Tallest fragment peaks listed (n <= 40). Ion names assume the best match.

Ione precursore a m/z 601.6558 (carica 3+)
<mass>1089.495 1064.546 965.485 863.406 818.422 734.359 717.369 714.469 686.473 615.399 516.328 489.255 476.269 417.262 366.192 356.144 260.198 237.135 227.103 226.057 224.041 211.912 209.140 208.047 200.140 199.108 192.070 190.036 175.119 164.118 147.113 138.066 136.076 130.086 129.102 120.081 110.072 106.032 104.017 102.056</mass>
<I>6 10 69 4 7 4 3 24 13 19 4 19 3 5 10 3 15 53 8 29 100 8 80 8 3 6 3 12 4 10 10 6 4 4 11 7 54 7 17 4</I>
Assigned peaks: [(147.113, "y1 +K"), (260.198, "y2 +I"), (476.269, "y4 +TD"), (734.359, "y6 +EE"), (863.406, "y7 +E"), (1089.495, "y9 +PE"), (417.262, "b3 +IFR"), (516.328, "b4 +V"), (615.399, "b5 +V"), (714.469, "b6 +V"), (129.102, "y1-H2O"), (130.086, "y1-NH3"), (686.473, "a6"), (102.056, "imm E"), (120.081, "imm F")]
Match: IFRVVVPEEEETDIK
Confidence in the match: 99%
Modifications: none; Molecular formula: C81H131N19O27; Calculated monoisotopic mass: 1801.9462 Da; Error: -0.3 ppm; Intensity explained: 20%; Backbone bonds with an ion: 9 of 14; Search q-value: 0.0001; Source protein: Transcription termination/antitermination protein NusG (nusG, Q06795); Location: 35-49; Measured neutral mass: 1801.946 Da

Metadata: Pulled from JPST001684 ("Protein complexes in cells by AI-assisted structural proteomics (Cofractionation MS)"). Sampled organism(s): Bacillus subtilis subsp. subtilis str. 168. Sample details: strain: 168. The protease used was trypsin. Instrument = Q Exactive.